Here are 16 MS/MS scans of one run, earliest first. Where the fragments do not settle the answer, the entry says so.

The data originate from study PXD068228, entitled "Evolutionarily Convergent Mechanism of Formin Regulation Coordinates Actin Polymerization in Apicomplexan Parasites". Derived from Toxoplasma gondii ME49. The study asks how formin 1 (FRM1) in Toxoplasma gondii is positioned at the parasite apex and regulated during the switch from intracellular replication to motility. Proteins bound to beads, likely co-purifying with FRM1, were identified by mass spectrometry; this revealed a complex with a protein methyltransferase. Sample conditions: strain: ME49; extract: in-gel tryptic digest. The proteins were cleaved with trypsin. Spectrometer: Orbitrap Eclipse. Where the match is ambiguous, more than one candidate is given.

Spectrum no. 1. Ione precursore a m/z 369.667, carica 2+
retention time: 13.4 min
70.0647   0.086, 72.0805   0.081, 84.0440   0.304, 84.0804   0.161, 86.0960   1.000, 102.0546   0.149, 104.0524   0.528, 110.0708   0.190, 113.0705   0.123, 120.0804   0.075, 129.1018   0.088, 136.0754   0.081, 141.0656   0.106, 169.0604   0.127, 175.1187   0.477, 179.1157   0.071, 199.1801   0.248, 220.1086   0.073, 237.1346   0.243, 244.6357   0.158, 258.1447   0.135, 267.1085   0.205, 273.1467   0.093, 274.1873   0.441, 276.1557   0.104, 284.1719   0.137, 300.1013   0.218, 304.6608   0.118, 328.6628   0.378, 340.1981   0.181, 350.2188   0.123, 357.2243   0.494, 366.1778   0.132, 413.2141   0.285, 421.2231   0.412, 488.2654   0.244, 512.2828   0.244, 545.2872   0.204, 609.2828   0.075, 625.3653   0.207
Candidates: {"TMC[Carbamidomethyl]GAAK": 0.40}
Precursor neutral mass: 737.319 Da
What each peak is:
129.1018 y1-18
84.0804 immonium K-17
104.0524 immonium M

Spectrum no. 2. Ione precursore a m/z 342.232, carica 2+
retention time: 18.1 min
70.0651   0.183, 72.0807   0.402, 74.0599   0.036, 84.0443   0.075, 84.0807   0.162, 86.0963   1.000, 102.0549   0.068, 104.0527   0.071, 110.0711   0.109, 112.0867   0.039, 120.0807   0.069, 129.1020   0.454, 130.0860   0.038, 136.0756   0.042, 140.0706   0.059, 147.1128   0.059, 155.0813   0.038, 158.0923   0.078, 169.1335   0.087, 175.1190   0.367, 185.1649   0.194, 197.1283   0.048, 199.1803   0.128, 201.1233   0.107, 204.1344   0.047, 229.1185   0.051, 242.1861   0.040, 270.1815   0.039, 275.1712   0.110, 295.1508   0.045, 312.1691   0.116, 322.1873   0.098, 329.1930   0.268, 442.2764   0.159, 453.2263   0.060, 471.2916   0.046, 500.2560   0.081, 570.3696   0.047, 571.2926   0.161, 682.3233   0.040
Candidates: not identified
Precursor neutral mass: 682.449 Da

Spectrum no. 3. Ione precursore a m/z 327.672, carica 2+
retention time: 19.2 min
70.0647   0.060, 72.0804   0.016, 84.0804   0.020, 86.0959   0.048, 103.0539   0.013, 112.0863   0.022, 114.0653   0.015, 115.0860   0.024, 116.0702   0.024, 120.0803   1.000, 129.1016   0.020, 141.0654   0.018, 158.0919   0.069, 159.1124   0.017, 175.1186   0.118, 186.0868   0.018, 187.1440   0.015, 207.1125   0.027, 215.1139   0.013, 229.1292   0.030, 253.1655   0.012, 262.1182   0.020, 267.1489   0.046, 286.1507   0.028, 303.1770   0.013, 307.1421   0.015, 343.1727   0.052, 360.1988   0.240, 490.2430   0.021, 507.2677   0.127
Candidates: unknown
Precursor neutral mass: 653.329 Da

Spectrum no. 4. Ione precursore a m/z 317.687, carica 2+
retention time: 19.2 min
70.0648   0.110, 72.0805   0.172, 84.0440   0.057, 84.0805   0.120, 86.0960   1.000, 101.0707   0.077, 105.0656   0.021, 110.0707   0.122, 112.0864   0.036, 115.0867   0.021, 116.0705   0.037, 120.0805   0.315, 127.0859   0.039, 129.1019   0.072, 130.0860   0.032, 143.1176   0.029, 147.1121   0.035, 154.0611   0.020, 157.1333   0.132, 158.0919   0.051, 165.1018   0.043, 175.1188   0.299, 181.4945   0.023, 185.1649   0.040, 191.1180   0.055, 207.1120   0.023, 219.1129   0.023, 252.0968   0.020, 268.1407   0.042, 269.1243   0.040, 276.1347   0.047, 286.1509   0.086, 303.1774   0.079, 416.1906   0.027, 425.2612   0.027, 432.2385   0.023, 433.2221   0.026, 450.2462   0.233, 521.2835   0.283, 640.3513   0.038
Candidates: no confident match
Precursor neutral mass: 633.359 Da

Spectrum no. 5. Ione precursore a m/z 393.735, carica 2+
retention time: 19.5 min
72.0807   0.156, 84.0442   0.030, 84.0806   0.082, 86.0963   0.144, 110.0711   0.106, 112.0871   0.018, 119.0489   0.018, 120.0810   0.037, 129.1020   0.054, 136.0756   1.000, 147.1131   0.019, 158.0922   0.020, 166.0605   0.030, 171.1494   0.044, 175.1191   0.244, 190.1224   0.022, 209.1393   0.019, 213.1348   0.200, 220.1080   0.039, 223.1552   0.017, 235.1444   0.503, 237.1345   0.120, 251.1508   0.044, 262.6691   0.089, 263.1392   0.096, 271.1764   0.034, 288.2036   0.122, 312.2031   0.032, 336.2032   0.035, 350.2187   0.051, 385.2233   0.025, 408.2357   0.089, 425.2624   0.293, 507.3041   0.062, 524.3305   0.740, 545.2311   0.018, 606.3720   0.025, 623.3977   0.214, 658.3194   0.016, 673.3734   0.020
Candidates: unassigned
Precursor neutral mass: 785.455 Da

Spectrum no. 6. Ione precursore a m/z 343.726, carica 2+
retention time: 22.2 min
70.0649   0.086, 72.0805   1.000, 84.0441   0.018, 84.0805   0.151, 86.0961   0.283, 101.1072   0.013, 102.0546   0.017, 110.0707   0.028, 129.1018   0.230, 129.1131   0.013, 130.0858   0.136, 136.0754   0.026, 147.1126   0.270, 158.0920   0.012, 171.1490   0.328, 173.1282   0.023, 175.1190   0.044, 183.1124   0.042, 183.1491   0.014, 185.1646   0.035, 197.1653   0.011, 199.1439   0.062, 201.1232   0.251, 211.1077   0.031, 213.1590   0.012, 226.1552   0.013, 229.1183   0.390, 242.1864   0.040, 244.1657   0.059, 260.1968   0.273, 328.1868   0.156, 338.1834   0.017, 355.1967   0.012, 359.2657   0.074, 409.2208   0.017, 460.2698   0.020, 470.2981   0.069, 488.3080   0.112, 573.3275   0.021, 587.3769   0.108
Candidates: no peptide assigned
Precursor neutral mass: 685.437 Da

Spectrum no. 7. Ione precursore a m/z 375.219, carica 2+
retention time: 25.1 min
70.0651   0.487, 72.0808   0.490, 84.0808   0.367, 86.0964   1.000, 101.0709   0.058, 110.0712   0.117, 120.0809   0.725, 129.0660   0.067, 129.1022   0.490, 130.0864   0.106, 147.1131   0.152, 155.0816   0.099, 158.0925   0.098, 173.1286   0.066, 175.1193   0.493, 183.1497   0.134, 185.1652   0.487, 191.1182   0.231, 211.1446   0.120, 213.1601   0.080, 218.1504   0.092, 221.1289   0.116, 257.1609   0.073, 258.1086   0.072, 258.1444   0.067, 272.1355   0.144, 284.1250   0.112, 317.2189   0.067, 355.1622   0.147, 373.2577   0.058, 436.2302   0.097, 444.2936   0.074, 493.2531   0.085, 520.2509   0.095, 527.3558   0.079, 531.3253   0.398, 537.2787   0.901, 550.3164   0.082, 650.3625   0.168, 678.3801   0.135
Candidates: {"AFSAVVR": 0.90}
Molecular formula: C34H56N10O9 | Theoretical neutral mass: 748.4232 Da | Bonds covered: 4 of 6 | Precursor neutral mass: 748.423 Da
What each peak is:
175.1193 y1
373.2577 y3
444.2936 y4
531.3253 y5
158.0925 y1-17
257.1609 y2-17
191.1182 a2
258.1444 internal SAV
72.0808 immonium V
120.0809 immonium F

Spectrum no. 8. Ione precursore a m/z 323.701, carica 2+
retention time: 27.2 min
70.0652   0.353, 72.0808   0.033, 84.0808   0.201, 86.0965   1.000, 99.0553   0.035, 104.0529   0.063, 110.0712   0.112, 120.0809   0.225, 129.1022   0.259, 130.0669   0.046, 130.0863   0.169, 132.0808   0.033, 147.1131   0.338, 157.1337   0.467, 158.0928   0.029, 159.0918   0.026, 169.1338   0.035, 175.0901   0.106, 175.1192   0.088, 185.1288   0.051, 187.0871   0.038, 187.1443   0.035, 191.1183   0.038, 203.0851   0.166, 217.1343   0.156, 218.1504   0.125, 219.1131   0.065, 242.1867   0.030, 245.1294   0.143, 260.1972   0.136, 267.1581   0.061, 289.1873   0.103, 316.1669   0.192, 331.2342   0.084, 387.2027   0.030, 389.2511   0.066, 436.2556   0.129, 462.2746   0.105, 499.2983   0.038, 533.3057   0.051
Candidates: unidentified
Precursor neutral mass: 645.387 Da

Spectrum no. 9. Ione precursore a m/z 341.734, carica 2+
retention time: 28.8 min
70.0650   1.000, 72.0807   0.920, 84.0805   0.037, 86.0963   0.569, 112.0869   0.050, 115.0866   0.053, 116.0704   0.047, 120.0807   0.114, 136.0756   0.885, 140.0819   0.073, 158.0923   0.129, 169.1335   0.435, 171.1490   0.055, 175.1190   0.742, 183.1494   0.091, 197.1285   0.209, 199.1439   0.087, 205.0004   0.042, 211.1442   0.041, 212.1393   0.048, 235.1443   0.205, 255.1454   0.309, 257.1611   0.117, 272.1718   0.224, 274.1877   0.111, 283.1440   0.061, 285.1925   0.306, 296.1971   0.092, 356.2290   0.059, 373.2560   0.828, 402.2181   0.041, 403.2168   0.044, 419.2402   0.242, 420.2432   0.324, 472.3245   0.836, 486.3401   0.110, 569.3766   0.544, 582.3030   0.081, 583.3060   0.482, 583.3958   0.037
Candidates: unassigned
Precursor neutral mass: 681.453 Da

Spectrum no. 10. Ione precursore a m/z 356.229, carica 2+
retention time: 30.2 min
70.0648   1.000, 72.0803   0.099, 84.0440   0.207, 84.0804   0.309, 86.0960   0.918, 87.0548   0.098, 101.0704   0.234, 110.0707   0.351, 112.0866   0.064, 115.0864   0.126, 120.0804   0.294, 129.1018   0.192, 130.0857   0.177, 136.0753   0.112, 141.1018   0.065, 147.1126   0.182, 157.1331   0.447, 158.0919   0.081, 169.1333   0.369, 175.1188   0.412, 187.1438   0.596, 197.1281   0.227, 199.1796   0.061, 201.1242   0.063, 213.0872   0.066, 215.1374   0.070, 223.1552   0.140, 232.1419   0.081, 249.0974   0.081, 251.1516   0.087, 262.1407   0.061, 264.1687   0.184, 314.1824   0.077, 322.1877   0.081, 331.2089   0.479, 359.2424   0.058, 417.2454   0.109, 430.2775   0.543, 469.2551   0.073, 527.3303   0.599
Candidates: {"AIPVVGR": 0.90}
Molecular formula: C32H58N10O8 | Theoretical neutral mass: 710.4439 Da | Bonds covered: 5 of 6 | Precursor neutral mass: 710.443 Da
What each peak is:
175.1188 y1
232.1419 y2
331.2089 y3
430.2775 y4
527.3303 y5
264.1687 y5(2+)
158.0919 y1-17
314.1824 y3-17
157.1331 a2
169.1333 internal PV-28
197.1281 internal PV
70.0648 immonium P
72.0803 immonium V
86.0960 immonium L/I
112.0866 immonium R-17

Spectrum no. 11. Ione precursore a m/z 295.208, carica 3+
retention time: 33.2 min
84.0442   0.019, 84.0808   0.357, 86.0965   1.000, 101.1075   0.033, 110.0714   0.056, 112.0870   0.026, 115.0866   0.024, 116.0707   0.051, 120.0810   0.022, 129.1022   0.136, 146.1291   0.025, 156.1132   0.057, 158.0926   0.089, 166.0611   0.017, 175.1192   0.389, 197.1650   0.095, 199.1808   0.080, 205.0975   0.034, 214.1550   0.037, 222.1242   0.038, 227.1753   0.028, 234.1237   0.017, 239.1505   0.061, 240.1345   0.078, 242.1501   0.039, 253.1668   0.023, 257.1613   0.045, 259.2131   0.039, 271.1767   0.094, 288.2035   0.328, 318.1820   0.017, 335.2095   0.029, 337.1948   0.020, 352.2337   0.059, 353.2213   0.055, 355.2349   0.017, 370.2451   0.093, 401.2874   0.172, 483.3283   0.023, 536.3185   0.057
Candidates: {"KQLLILR": 0.90}
Molecular formula: C41H78N12O9 | Theoretical neutral mass: 882.6015 Da | Bonds covered: 5 of 6 | Precursor neutral mass: 882.602 Da
What each peak is:
175.1192 y1
288.2035 y2
401.2874 y3
257.1613 b2
370.2451 b3
483.3283 b4
158.0926 y1-17
271.1767 y2-17
239.1505 b2-18
240.1345 b2-17
120.0810 b2-18(2+)
352.2337 b3-18
353.2213 b3-17
101.1075 a1
199.1808 internal LL-28
214.1550 internal QL-28
227.1753 internal LL
242.1501 internal QL
355.2349 internal QLL
84.0442 immonium Q-17
84.0808 immonium K-17
86.0965 immonium L/I
112.0870 immonium R-17

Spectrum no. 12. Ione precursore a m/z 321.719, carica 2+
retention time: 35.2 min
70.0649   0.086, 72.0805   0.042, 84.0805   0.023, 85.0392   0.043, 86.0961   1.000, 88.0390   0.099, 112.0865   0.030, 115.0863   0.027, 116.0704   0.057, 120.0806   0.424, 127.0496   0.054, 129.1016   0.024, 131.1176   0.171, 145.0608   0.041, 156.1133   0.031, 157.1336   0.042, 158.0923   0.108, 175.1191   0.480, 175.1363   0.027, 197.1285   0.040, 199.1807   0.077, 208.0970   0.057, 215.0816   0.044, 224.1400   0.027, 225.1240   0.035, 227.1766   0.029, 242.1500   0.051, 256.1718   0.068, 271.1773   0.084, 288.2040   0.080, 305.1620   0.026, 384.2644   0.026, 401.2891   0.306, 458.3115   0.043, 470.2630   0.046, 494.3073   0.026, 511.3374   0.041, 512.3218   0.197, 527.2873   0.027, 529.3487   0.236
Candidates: no peptide assigned
Precursor neutral mass: 641.423 Da

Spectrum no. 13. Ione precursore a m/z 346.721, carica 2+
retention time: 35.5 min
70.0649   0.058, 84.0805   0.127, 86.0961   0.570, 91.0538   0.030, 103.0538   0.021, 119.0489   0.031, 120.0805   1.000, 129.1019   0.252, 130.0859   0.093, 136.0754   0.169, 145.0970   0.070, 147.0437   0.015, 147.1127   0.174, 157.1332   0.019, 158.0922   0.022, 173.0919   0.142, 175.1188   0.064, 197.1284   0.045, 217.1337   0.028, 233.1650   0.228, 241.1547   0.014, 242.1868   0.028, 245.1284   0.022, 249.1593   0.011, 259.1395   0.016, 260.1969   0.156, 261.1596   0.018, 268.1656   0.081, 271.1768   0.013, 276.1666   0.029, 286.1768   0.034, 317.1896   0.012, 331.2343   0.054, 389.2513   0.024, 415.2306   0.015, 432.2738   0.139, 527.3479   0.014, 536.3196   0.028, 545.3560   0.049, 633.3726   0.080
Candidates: no reliable match
Precursor neutral mass: 691.427 Da

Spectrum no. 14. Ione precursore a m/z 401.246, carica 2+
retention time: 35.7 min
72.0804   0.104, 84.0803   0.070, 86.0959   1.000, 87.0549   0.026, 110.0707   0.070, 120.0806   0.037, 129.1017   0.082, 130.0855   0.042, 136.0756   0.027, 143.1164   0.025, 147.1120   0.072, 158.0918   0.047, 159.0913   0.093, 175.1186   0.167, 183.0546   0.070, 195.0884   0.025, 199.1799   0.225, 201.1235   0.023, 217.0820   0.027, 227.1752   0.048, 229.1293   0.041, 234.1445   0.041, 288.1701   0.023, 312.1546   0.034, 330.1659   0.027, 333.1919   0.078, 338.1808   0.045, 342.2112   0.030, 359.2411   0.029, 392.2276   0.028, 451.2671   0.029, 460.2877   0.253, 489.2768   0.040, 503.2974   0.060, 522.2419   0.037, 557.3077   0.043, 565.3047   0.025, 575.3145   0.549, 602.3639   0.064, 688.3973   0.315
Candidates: {"ILDTLAR": 0.90}
Molecular formula: C35H64N10O11 | Theoretical neutral mass: 800.4756 Da | Bonds covered: 5 of 6 | Precursor neutral mass: 800.477 Da
What each peak is:
175.1186 y1
359.2411 y3
460.2877 y4
575.3145 y5
688.3973 y6
227.1752 b2
158.0918 y1-17
229.1293 y2-17
342.2112 y3-17
557.3077 y5-18
199.1799 a2
217.0820 internal DT
312.1546 internal LDT-18
330.1659 internal LDT
86.0959 immonium L/I

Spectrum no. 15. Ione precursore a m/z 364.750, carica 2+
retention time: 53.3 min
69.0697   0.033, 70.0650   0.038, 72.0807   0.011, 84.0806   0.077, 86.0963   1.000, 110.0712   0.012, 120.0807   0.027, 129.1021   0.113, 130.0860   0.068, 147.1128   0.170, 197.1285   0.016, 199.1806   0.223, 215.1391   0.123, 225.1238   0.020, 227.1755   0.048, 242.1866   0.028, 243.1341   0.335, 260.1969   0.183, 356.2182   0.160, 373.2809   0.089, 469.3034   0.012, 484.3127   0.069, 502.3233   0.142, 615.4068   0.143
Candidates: unassigned
Precursor neutral mass: 727.485 Da

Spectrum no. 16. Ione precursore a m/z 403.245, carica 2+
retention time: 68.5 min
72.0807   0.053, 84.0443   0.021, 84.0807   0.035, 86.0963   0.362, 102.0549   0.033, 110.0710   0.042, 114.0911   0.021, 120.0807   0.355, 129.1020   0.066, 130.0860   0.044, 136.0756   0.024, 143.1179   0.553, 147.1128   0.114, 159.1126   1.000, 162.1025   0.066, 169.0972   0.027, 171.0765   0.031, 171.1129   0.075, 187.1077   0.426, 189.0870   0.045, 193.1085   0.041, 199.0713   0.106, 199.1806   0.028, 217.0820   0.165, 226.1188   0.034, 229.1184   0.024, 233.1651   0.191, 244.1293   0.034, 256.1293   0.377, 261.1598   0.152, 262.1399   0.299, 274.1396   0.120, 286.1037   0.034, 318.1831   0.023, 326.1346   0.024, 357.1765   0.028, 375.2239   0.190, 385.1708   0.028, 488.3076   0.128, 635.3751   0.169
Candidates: {"GLFLIDK": 0.85}
Molecular formula: C39H64N8O10 | Theoretical neutral mass: 804.4745 Da | Bonds covered: 5 of 6 | Precursor neutral mass: 804.475 Da
What each peak is:
147.1128 y1
262.1399 y2
375.2239 y3
488.3076 y4
635.3751 y5
171.1129 b2
318.1831 b3
129.1020 y1-18
130.0860 y1-17
244.1293 y2-18
143.1179 a2
229.1184 internal ID
233.1651 internal LF-28
261.1598 internal LF
84.0807 immonium K-17
86.0963 immonium L/I
120.0807 immonium F